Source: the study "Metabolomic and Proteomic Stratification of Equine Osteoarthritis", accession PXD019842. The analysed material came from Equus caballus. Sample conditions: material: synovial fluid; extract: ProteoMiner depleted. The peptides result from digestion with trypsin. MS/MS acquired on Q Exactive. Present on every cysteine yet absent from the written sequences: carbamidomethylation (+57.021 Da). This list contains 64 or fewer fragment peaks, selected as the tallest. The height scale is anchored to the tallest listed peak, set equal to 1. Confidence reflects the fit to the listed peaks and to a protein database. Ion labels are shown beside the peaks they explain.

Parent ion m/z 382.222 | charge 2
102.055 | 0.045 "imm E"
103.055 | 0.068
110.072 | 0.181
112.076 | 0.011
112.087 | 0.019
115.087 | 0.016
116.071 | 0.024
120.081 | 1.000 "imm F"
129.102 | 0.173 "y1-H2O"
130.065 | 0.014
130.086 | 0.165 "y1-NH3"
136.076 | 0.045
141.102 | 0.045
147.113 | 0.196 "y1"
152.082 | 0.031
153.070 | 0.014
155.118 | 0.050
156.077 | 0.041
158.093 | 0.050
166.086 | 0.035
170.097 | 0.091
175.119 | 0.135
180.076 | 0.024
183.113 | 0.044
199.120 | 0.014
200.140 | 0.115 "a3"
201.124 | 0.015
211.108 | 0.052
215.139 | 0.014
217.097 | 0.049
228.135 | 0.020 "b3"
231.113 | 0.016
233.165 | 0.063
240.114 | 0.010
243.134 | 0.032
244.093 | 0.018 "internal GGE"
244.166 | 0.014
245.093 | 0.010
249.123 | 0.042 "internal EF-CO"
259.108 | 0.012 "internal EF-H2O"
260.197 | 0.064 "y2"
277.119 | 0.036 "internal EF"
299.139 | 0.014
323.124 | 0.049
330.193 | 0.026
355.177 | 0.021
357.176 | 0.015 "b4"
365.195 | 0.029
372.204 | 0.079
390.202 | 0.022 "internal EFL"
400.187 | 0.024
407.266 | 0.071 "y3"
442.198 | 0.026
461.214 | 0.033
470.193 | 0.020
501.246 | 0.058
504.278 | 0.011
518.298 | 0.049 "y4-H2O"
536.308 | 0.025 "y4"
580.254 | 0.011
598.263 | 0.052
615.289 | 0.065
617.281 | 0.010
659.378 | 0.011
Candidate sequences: {"LGGEFLK": "70%", "AIGDFLK": "10%", "DALGFLK": "5%"}
The fragments do not clearly separate these candidates.
Precursor neutral mass: 762.429 Da